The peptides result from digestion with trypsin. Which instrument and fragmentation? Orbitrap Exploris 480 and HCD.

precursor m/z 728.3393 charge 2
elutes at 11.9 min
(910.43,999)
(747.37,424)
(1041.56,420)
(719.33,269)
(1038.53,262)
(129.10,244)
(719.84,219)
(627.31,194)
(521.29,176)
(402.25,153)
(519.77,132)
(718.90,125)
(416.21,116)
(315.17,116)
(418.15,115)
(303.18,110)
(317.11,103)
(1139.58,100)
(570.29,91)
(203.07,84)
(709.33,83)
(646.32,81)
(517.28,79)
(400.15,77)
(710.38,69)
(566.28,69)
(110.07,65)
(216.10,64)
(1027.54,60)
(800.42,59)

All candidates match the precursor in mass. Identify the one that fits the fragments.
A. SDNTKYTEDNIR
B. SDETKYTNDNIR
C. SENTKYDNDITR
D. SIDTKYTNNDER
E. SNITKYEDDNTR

Candidate A. Matched fragment ions of the b and y series: 14 for A, 4 for B, 0 for C, 0 for D and 2 for E.

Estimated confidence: firm, 99%
Identified fragments:
203.07,b2
216.10,int NT
317.11,b3
400.15,b4-18
402.25,y3
418.15,b4
517.28,y4
519.77,y8^2
570.29,y9^2
627.31,y10^2
646.32,y5
709.33,b6
719.33,parent-18^2
747.37,y6
910.43,y7
1038.53,y8
1139.58,y9